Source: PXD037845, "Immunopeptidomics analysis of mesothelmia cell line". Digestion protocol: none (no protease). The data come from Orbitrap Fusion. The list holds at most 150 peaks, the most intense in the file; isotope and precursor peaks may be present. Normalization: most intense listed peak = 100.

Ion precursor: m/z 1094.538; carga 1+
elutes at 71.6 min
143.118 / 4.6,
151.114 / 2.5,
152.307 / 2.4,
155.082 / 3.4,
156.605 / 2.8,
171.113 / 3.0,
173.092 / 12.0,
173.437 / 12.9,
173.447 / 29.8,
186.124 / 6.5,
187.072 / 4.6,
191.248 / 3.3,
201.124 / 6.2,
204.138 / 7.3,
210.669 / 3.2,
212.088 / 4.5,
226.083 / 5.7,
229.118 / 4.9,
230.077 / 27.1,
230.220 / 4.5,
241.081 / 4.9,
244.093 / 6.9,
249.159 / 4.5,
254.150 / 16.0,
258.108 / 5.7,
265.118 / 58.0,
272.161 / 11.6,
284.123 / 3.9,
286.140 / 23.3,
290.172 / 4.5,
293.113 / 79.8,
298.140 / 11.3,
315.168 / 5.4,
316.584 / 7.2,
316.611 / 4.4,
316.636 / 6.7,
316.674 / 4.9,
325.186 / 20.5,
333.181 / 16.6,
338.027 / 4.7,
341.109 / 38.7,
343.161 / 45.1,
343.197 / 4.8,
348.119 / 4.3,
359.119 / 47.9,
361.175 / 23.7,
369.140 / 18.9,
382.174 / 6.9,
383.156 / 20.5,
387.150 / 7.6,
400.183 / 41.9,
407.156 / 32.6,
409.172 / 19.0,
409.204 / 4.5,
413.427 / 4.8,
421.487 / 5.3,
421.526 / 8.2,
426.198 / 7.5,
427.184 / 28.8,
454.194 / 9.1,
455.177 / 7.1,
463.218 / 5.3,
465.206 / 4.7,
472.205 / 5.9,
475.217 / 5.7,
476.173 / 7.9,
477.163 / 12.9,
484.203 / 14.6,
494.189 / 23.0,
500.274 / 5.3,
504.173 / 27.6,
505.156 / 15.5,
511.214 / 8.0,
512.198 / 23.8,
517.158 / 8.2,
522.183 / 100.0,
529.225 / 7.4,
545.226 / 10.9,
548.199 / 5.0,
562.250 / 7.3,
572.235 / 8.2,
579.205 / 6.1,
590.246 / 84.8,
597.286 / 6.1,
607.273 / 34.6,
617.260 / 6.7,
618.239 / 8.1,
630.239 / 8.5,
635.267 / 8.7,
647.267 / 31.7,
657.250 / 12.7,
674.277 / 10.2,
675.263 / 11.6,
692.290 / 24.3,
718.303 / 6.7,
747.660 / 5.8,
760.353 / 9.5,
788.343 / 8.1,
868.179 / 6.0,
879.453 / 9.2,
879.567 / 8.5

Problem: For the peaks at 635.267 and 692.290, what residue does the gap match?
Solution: Difference 57.023, in line with glycine (G) (residue mass 57.021).

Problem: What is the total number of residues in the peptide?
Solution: Residue count: 10.

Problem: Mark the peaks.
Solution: 171.113 [y2-18], 265.118 [a2], 272.161 [y3-18], 286.140 [int DLG], 290.172 [y3], 293.113 [b2], 341.109 [int END-18], 343.161 [int NDL], 343.197 [int GITA], 359.119 [int END], 400.183 [int NDLG], 407.156 [b3], 472.205 [int ENDL], 494.189 [a4], 522.183 [b4], 607.273 [a5], 617.260 [b5-18], 618.239 [b5-17], 635.267 [b5], 674.277 [b6-18], 675.263 [b6-17], 692.290 [b6], 788.343 [b7-17]

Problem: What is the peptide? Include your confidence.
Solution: YENDLGITAV
Probability: 0.99

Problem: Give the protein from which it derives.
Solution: Src substrate cortactin (CTTN, Q14247), residues 489 to 498.